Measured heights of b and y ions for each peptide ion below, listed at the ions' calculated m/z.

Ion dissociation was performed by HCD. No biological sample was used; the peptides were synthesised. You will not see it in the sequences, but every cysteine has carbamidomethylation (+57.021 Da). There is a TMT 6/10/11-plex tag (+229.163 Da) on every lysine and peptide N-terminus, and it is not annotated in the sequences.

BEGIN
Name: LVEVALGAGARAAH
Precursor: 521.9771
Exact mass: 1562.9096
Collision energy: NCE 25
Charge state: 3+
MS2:
[156.077, 480] y1
[227.114, 30] y2
[291.659, 70] y6²⁺
[298.151, 20] y3
[327.178, 160] y7²⁺
[343.254, 20] b1
[355.688, 450] y8²⁺
[412.230, 440] y9²⁺
[442.323, 40] b2
[447.749, 150] y10²⁺
[454.252, 50] y4
[497.283, 40] y11²⁺
[525.289, 80] y5
[571.365, 300] b3
[582.311, 529] y6
[633.890, 20] b11²⁺
[653.348, 230] y7
[669.409, 80] b12²⁺
[670.434, 480] b4
[704.927, 729] b13²⁺
[710.369, 999] y8
[741.471, 959] b5
[823.453, 150] y9
[854.555, 90] b6
[894.490, 30] y10
[911.576, 60] b7
[982.613, 10] b8
END

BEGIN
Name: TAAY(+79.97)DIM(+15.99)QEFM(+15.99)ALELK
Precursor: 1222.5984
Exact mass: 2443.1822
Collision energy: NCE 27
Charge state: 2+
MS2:
[331.218, 360] b1
[376.276, 999] y1
[402.255, 490] b2
[473.292, 230] b3
[489.360, 599] y2
[618.402, 579] y3
[716.322, 190] b4
[731.486, 250] y4
[802.524, 260] y5
[831.349, 809] b5
[944.433, 360] b6
[949.559, 130] y6
[1091.468, 200] b7
[1096.627, 280] y7
[1219.527, 170] b8
[1225.670, 150] y8
[1348.569, 180] b9
[1353.729, 130] y9
[1495.638, 110] b10
[1500.764, 110] y10
[1613.848, 230] y11
[1642.673, 60] b11
[1713.710, 50] b12
[1728.875, 70] y12
[1826.794, 90] b13
END

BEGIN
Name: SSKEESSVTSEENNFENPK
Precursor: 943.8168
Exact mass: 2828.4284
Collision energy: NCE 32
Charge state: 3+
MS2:
[317.202, 30] b1
[376.276, 140] y1
[445.771, 70] b4²⁺
[473.328, 999] y2
[510.292, 120] b5²⁺
[553.808, 50] b6²⁺
[587.371, 390] y3
[597.324, 250] b7²⁺
[646.859, 340] b8²⁺
[697.382, 330] b9²⁺
[716.414, 340] y4
[740.898, 180] b10²⁺
[805.420, 360] b11²⁺
[863.482, 170] y5
[869.941, 350] b12²⁺
[890.535, 20] b4
[926.962, 330] b13²⁺
[977.525, 110] y6
[983.984, 420] b14²⁺
[1019.577, 30] b5
[1034.979, 30] y16²⁺
[1057.518, 140] b15²⁺
[1091.568, 110] y7
[1106.609, 30] b6
[1122.039, 200] b16²⁺
[1179.061, 180] b17²⁺
[1193.641, 30] b7
[1220.611, 50] y8
[1292.710, 40] b8
[1349.653, 30] y9
[1436.686, 50] y10
[1537.733, 30] y11
END